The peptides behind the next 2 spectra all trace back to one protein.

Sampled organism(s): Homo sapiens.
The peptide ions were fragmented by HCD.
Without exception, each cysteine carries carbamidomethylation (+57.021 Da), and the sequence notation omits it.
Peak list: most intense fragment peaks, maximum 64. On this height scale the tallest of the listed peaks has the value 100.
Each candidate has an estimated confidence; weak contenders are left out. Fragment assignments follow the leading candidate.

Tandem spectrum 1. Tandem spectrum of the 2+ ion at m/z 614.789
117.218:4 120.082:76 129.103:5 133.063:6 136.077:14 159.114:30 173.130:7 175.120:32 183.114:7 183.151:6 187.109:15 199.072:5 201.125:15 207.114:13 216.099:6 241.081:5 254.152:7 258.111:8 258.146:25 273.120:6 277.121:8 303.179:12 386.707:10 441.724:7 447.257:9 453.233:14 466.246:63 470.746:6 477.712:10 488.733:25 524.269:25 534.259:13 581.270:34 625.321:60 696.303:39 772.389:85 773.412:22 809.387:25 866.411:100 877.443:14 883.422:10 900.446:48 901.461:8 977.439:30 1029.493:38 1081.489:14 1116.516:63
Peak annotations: imm F = 120.082 | imm Y = 136.077 | y1 = 175.120 | a2 = 207.114 | int. SQ = 216.099 | int. SQG = 273.120 | y3 = 303.179 | y4 = 466.246 | y9-H2O++ = 488.733 | y5 = 581.270 | y6 = 696.303 | y7 = 809.387 | y8 = 866.411 | y9-NH3 = 977.439 | y10 = 1081.489
Match: FSQGLDDYGAR
Conf.: almost certain, 99%

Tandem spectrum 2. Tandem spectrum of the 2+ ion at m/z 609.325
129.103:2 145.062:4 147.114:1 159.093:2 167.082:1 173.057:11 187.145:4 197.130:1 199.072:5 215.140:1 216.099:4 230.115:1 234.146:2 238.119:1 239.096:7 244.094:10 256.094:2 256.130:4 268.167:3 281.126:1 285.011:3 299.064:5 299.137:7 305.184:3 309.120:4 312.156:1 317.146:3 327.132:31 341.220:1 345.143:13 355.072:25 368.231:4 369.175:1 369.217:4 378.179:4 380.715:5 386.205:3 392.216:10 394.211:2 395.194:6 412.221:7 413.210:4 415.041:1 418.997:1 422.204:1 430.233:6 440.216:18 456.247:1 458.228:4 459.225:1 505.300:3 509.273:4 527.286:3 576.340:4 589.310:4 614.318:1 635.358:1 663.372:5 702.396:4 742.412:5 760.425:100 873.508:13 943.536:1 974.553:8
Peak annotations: y1-H2O = 129.103 | a2 = 145.062 | y1 = 147.114 | b2 = 173.057 | int. TL-CO = 187.145 | int. TL-H2O = 197.130 | int. TL = 215.140 | a3 = 216.099 | int. GAT = 230.115 | y2 = 234.146 | int. PSA-H2O = 238.119 | b3 = 244.094 | int. PSA = 256.130 | y3 = 305.184 | a4 = 317.146 | b4-H2O = 327.132 | b4 = 345.143 | int. LPSA = 369.217 | y8++ = 380.715 | y4 = 392.216 | a5 = 430.233 | b5-H2O = 440.216 | int. PSALS = 456.247 | b5 = 458.228 | y5 = 505.300 | int. PSALSA = 527.286 | y6 = 576.340 | y7 = 663.372 | y8-H2O = 742.412 | y8 = 760.425 | y9 = 873.508 | y10 = 974.553
Match: N(+0.98)GATLPSALSASK
Conf.: almost certain, 99%

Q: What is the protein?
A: BAR/IMD domain-containing adapter protein 2 (BAIAP2, Q9UQB8).

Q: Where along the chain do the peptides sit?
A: NGATLPSALSASK (250-262), FSQGLDDYGAR (498-508).

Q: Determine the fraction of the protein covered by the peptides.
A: Coverage: 24 of 552 residues, 4%.